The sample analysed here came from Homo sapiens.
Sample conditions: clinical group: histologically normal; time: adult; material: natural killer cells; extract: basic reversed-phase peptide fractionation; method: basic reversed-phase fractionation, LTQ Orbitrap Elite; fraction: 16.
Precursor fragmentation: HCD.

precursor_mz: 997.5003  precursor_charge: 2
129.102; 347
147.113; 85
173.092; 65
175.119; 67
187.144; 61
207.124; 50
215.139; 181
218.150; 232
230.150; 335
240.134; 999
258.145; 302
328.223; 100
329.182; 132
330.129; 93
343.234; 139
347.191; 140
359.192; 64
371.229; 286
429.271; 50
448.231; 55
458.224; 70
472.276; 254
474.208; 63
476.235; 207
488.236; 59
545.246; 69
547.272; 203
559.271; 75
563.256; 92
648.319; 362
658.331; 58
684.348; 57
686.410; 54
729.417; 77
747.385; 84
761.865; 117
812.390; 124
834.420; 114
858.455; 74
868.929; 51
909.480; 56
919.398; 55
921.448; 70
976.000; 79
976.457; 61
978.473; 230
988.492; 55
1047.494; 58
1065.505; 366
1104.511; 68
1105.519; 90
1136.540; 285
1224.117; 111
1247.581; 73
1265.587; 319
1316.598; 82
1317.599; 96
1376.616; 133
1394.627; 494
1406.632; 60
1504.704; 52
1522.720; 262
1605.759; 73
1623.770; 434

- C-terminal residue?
  Lysine [K].

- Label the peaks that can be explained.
  - 147.113: y1 +K
- 218.150: y2 +A
- 347.191: y3 +E
- 476.235: y4 +E
- 547.272: y5 +A
- 648.319: y6 +T
- 747.385: y7 +V
- 834.420: y8 +S
- 921.448: y9 +S
- 978.473: y10 +G
- 1065.505: y11 +S
- 1136.540: y12 +A
- 1265.587: y13 +E
- 1394.627: y14 +E
- 1522.720: y15 +K
- 761.865: y15(2+)
- 1623.770: y16 +T
- 812.390: y16(2+)
- 868.929: y17(2+) +I
- 258.145: b2 +[+43.0058]-TL
- 371.229: b3 +I
- 472.276: b4 +T
- 729.417: b6 +KE
- 858.455: b7 +E
- 129.102: y1-H2O
- 329.182: y3-H2O
- 458.224: y4-H2O
- 1047.494: y11-H2O
- 1247.581: y13-H2O
- 1376.616: y14-H2O
- 1504.704: y15-H2O
- 1605.759: y16-H2O
- 240.134: b2-H2O
- 230.150: a2
- 343.234: a3
- 988.492: prec-H2O(2+)
- 173.092: internal TA
- 187.144: internal IT-CO
- 215.139: internal IT
- 328.223: internal LIT
- 330.129: internal EEA
- 359.192: internal TKE
- 488.236: internal TKEE

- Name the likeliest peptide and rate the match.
  [+43.0058]-TLITKEEASGSSVTAEEAK, near certain, 99%